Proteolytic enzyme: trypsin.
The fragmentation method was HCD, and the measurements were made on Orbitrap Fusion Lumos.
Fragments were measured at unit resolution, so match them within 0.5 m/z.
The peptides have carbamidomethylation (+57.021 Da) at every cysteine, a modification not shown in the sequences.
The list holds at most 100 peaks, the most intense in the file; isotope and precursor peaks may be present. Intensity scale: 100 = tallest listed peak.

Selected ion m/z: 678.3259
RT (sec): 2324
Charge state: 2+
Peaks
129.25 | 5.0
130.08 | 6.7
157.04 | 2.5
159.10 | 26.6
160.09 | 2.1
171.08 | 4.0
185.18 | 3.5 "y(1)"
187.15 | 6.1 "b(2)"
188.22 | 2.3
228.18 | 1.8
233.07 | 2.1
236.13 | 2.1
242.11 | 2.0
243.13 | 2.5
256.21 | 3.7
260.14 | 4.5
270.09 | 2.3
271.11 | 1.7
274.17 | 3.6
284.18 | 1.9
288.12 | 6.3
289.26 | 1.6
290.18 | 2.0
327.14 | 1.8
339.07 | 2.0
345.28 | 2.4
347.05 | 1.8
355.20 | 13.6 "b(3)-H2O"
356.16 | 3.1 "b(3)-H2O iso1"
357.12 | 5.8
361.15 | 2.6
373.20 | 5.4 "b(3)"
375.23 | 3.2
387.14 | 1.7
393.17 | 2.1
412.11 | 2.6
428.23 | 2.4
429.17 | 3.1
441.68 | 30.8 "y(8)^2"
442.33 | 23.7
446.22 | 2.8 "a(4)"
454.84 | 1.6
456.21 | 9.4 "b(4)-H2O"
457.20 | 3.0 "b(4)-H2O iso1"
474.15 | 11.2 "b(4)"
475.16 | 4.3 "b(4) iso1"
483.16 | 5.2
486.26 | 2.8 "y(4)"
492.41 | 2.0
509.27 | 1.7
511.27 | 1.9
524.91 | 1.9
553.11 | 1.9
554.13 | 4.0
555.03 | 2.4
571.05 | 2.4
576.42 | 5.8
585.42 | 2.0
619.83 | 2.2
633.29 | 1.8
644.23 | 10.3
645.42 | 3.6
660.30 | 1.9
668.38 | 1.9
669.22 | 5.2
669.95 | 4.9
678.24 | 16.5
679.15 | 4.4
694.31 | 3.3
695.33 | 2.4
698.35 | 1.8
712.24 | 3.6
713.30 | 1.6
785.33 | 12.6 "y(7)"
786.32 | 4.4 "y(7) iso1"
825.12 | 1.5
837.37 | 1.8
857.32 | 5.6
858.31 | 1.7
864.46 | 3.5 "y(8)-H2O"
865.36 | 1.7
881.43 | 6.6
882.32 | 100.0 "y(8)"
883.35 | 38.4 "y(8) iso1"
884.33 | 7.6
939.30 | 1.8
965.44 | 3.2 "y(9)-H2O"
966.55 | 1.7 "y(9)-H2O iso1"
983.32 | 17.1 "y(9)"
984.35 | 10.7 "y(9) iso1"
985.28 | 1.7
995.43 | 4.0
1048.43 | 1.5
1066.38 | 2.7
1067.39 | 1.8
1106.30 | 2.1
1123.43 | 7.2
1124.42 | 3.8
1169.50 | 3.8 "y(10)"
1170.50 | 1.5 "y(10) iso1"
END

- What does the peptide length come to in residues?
  The peptide is 12 residues long.

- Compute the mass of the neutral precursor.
  The m/z less the proton mass (1.00728), all multiplied by 2, is 1354.637 Da.

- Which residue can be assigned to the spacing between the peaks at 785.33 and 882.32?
  The gap is 96.99, which matches proline (P), residue mass 97.05.

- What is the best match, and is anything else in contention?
  - VSWTPPSDSVDR[Label:13C(6)15N(4)] (prob. 0.99)